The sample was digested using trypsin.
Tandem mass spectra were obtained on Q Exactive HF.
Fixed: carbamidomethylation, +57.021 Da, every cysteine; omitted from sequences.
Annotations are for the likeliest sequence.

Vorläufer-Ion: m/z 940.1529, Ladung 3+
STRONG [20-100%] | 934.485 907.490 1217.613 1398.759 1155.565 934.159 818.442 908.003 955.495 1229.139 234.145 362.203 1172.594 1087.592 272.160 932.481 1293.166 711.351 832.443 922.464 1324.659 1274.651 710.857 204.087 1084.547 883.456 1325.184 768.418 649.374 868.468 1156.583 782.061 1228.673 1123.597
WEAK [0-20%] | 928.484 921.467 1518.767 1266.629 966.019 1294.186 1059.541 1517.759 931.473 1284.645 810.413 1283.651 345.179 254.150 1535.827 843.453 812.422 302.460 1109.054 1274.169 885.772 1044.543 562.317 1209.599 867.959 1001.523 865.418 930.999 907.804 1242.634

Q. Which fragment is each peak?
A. y2 +SK at 234.145, y3 +Q at 362.203, y7 at 818.442, y8 +H at 955.495, y9 +E at 1084.547, y10 +A at 1155.565, y11 +Q at 1283.651, y12++ +H at 710.857, y17++ at 966.019, y22++ at 1217.613, y23++ +L at 1274.169, y24++ +T at 1324.659, y24+++ at 883.456, b3 +VAT at 272.160, b10 at 1044.543, b12 +LA at 1228.673, b14 +GI at 1398.759, b15 +H at 1535.827, b15++ at 768.418, b16++ +Q at 832.443, b17++ +A at 867.959, b18++ +E at 932.481, b22++ at 1172.594, b23++ +I at 1229.139, b24++ +Q at 1293.166, y3-NH3 at 345.179, y11-NH3 at 1266.629, b3-H2O at 254.150, b15-NH3 at 1518.767, b24-NH3++ at 1284.645, p-H2O+++ at 934.159, p-NH3+++ at 934.485, b17++ 13C at 868.468

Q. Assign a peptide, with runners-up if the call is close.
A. VATLSTEADRLAGIHQAEHSQQIQSK 99%